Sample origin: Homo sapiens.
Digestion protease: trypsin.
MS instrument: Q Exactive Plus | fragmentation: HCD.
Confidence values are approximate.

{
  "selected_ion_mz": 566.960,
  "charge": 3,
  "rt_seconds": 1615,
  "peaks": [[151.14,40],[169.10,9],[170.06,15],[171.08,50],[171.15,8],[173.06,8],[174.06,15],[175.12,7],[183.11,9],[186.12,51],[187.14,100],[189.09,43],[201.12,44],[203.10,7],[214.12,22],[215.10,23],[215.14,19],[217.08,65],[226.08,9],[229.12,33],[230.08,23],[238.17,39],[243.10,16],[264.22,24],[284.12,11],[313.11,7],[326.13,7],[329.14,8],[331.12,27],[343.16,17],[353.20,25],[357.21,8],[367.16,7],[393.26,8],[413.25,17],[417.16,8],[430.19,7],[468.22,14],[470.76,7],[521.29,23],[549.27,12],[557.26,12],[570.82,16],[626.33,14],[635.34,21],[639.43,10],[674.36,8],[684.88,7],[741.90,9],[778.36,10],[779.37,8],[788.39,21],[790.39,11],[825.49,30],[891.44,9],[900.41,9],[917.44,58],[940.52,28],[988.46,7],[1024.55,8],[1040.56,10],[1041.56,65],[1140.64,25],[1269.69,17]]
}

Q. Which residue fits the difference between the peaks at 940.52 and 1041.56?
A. Subtraction gives 101.04, which matches the residue mass of threonine (T) (101.05).

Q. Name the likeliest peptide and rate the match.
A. TDNVEVTDGENK[Label:2H(4)]EIK[Label:2H(4)]
Probability correct: 99%

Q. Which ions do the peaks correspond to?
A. 151.14 y1 | 173.06 int(DG) | 183.11 int(VT-H2O) | 186.12 int(NV-CO) | 189.09 a2 | 201.12 int(VT) | 214.12 int(NV) | 217.08 b2 | 229.12 int(VE) | 230.08 int(DN) | 264.22 y2 | 313.11 b3-H2O | 329.14 int(DNV) | 331.12 b3 | 343.16 int(NVE) | 393.26 y3 | 413.25 y7++ | 430.19 b4 | 470.76 y8++ | 521.29 y9++ | 570.82 y10++ | 626.33 y11-H2O++ | 635.34 y11++ | 639.43 y5 | 684.88 y12++ | 741.90 y13++ | 825.49 y7 | 940.52 y8 | 1024.55 y9-NH3 | 1041.56 y9 | 1140.64 y10 | 1269.69 y11

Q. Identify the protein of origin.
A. PHD finger protein 3 (PHF3, Q92576), residues 1510 to 1524.